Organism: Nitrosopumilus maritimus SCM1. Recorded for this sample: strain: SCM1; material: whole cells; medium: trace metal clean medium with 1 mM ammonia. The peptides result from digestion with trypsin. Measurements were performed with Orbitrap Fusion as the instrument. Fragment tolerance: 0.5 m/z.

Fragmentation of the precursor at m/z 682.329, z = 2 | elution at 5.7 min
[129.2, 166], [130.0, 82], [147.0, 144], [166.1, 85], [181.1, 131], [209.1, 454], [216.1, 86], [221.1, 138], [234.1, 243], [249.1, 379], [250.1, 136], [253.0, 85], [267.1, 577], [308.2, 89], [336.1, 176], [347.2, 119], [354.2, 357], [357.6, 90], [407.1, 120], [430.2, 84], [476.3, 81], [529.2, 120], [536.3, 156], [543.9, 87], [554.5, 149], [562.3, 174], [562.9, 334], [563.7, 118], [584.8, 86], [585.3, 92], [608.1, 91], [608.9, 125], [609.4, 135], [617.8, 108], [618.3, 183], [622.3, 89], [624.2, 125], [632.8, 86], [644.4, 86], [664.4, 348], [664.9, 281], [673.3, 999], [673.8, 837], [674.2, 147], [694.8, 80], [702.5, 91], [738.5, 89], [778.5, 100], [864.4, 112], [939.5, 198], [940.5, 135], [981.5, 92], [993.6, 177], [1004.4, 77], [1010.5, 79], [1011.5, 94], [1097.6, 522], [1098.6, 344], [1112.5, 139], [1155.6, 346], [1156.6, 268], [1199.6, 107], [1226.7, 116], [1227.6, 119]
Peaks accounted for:
y1-H2O 129.2
y1 147.0
y2-H2O 216.1
y2 234.1
b2-H2O 249.1
b2 267.1
b3-H2O 336.1
y3 347.2
b3 354.2
b4-H2O 407.1
y11++ 617.8
y5 622.3
precursor-H2O++ 673.3
y8 939.5
y8 M+1 940.5
y9 1010.5
y10 1097.6
y10 M+1 1098.6
b10-H2O 1112.5
b11-H2O 1199.6
Peptide call: EHSASDDKFISK
Conf.: very strong
Modified residues: none
Elemental formula: C58H90N16O22
Calculated mass: 1362.6416 Da
Share of listed intensity explained: 42%
Backbone bonds with an ion: 8 of 11
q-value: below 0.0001
Protein: C2H2-type domain-containing protein (Nmar_1010, A9A3H4)
Residues: 115-126
Taxon: Nitrosopumilus maritimus
Neutral mass: 1362.643 Da
Stretches of unproven order: S5-D7, K8-F9